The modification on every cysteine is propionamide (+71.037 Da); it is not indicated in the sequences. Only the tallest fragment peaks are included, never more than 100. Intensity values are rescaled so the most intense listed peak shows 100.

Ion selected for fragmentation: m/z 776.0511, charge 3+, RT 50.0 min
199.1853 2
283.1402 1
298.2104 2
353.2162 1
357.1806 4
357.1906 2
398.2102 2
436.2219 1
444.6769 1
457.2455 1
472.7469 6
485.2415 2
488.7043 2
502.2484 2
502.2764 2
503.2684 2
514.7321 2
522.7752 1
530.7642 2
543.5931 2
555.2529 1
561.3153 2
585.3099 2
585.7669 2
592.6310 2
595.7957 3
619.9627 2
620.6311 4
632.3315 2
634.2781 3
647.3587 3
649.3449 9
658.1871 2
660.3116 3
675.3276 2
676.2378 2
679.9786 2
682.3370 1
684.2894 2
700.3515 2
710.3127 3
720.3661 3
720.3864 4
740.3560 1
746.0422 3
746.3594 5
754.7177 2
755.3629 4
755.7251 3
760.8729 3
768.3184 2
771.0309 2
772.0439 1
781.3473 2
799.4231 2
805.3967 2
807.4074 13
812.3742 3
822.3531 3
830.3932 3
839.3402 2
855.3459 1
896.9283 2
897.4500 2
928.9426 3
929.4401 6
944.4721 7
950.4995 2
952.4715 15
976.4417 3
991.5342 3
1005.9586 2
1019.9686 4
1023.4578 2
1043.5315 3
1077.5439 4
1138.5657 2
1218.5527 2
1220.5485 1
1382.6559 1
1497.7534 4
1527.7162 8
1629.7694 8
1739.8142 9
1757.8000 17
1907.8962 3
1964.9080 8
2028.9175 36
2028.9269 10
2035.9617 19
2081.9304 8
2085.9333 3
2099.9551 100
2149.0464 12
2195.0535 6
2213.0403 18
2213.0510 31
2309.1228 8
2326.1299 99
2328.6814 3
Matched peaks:
502.2764	y4
649.3449	y5
720.3864	y6
807.4074	y7
944.4721	y8
472.7469	y8^2
1043.5315	y9
595.7957	y10^2
660.3116	y11^2
1527.7162	y13
1757.8000	y15
928.9426	y16^2
2028.9175	y18
2099.9551	y19
2213.0403	y20
298.2104	b3
799.4231	b8
1382.6559	b13
357.1906	y3-NH3
485.2415	y4-NH3
755.3629	y13-H2O^2
1739.8142	y15-H2O
1907.8962	y17-CH4SO
1005.9586	y18-H2O^2
2035.9617	y19-CH4SO
2081.9304	y19-H2O
2149.0464	y20-CH4SO
2195.0535	y20-H2O
830.3932	b16-H2O^2
754.7177	prec-CH4SO^3
2326.1299	prec
929.4401	y16^2 M+1
Call: ILAGDVETHAEM(+15.99)VHSAFQAQR (0.99)
Modified residues: oxidation on M12
Theoretical neutral mass: 2325.1172 Da
Share of listed intensity explained: 65%
Source protein: Adenylyl cyclase-associated protein 2 (CAP2, P40123)
Organism: Homo sapiens
Residues the ladder does not order: G4-D5, E7-T8, H9-A10, Q18-R21

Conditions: This one is from Homo sapiens. Cleaved with trypsin. Instrument = timsTOF Pro.